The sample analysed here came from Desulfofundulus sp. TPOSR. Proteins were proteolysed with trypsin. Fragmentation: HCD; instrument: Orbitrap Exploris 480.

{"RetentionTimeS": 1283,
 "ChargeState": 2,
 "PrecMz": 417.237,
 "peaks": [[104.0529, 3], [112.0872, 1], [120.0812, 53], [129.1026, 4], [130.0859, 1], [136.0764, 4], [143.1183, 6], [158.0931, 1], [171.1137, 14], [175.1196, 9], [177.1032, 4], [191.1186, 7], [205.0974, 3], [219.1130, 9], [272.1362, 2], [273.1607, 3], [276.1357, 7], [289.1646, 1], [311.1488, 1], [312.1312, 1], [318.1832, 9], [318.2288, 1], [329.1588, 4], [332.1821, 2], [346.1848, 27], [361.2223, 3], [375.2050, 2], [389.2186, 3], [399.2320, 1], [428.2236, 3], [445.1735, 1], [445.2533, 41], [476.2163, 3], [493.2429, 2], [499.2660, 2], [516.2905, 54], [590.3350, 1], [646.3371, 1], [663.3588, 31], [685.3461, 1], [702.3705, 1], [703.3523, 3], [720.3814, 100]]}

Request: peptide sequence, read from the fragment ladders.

Neutral precursor mass: 832.459 Da, from m/z 417.237 at charge 2+.

y series, C-terminal residue first, counted from water plus a proton (19.018):
y1 175.1196: +156.1018 = R
y2 289.1646: +114.0450 = N
y3 346.1848: +57.0202 = G
y4 445.2533: +99.0685 = V
y5 516.2905: +71.0372 = A
y6 663.3588: +147.0683 = F
y7 720.3814: +57.0226 = G
Beyond the last y ion, up to the whole peptide (MH+): 113.09 = L/I

b series | from N-terminus | start H+ (1.007):
b2 171.1137: +170.1064 = a gap that may be A + V, or G + L/I (this step gives no order)
b3 318.1832: +147.0695 = F
b4 389.2186: +71.0354 = A

Match = IGFAVGNR, mass (calc.) = 832.456 Da. The mass differences alone cannot distinguish L from I.

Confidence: almost certain, 99%
Annotated peaks:
m/z 112.0872: immonium R-NH3
m/z 120.0812: immonium F
m/z 143.1183: a(2)
m/z 158.0931: y(1)-NH3
m/z 171.1137: b(2)
m/z 175.1196: y(1)
m/z 177.1032: internal GF-CO
m/z 191.1186: internal FA-CO
m/z 205.0974: internal GF
m/z 219.1130: internal FA
m/z 272.1362: y(2)-NH3
m/z 276.1357: internal GFA
m/z 289.1646: y(2)
m/z 318.1832: b(3)
m/z 329.1588: y(3)-NH3
m/z 332.1821: y(6)²⁺
m/z 346.1848: y(3)
m/z 361.2223: a(4)
m/z 375.2050: internal GFAV
m/z 389.2186: b(4)
m/z 428.2236: y(4)-NH3
m/z 445.2533: y(4)
m/z 499.2660: y(5)-NH3
m/z 516.2905: y(5)
m/z 646.3371: y(6)-NH3
m/z 663.3588: y(6)
m/z 703.3523: y(7)-NH3
m/z 720.3814: y(7)